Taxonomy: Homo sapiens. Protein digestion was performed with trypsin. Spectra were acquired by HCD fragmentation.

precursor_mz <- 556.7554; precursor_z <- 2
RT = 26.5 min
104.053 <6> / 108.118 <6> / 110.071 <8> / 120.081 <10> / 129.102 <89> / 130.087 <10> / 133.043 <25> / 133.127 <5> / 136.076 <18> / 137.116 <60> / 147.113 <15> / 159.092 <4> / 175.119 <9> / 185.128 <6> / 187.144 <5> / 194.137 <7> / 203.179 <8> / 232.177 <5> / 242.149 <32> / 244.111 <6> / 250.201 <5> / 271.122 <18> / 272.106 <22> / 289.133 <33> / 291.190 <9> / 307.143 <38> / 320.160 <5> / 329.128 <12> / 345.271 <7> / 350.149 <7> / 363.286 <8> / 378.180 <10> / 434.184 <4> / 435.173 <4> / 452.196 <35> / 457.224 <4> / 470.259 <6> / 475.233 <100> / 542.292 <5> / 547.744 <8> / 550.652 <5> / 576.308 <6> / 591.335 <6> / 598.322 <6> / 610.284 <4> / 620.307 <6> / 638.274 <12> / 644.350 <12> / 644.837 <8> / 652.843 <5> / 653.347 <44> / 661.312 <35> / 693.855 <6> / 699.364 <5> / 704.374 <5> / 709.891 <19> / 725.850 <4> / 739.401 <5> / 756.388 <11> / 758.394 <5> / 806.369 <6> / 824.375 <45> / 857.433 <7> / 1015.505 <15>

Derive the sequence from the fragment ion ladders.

The 2+ precursor ion, m/z 556.7554, has neutral mass 1111.496 Da.

y series, C-terminal residue first, counted from water plus a proton (19.018):
y1 147.113: +128.095 = K
y2 307.143: +160.030 = C(+57.02)
y3 378.180: +71.037 = A
y4 475.233: +97.053 = P
y5 661.312: +186.079 = W
y6 824.375: +163.063 = Y
Last y -> MH+ (whole peptide): 288.13 = a gap that fits C(+57.02) + K (order open)

b fragments, read from the N-terminus, starting with one proton (1.007):
b2 289.133: +288.126 = a gap that fits C(+57.02) + K (order open)
b3 452.196: +163.063 = Y
b4 638.274: +186.078 = W
b6 806.369: +168.095 = a gap that fits A + P (order open)
The last b ion falls 288.12 short of MH+ minus water, which corresponds to a gap that fits C(+57.02) + K (order open)

Together the steps give [288.126 Da]YWPAC(cam)K, with each open stretch written as its mass.

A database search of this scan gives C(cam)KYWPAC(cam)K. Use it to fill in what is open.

The gap of 288.126 is C(cam)K, calculated 288.126.
Peptide mass: 1111.494 Da (calculated).

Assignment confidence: 0.99
Matched peaks:
- y1-18, 129.102
- y1-17, 130.087
- a1, 133.043
- immonium Y, 136.076
- y1, 147.113
- immonium W, 159.092
- b2-18, 271.122
- b2-17, 272.106
- b2, 289.133
- y2, 307.143
- internal-PAC(cam), 329.128
- internal-YW, 350.149
- y3, 378.180
- b3-18, 434.184
- b3-17, 435.173
- b3, 452.196
- y4-18, 457.224
- y4, 475.233
- parent-18(2+), 547.744
- a4, 610.284
- b4, 638.274
- y5, 661.312
- b6, 806.369
- y6, 824.375